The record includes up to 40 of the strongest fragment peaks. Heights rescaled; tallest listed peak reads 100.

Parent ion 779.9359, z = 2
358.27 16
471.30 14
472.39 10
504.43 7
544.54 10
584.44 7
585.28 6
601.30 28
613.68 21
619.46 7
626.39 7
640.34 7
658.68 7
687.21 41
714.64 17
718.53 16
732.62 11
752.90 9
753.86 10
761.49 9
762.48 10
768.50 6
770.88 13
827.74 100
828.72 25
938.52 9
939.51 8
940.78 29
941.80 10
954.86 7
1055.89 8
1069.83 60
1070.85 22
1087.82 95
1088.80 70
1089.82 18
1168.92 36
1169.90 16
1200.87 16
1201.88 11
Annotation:
- 504.43: y4
- 827.74: y7 +PLL
- 940.78: y8 +I
- 1069.83: y9 +E
- 1168.92: y10 +V
- 658.68: y11++ +F
- 687.21: y12++ +G
- 619.46: b6
- 732.62: b7 +I
- 1055.89: b10 +PLL
- 714.64: b7-H2O
- 1200.87: b11-H2O
- 828.72: y7 isotope
- 941.80: y8 isotope
- 1070.85: y9 isotope
- 1169.90: y10 isotope
- 1201.88: b11-H2O isotope
Top hit: SVGFVEIPLLYHGK [very strong]
Molecular formula: C75H115N17O19
Calculated monoisotopic mass: 1557.8555 Da
Bonds covered: 7 of 13
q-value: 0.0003
Neutral mass: 1557.857 Da
Residues the ladder does not order: S1-V2, P8-L10, Y11-K14

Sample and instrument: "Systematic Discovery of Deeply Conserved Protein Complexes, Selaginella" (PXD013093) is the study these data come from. This sample is of Selaginella moellendorffii origin. The sample: run type: fraction series; material: green tissue; extract: native protein extract, size exclusion chromatography; fraction: SEC fraction 26. Digestion was done with trypsin. These spectra were measured on Orbitrap Fusion Lumos. Fragment m/z values are accurate only to about 0.5.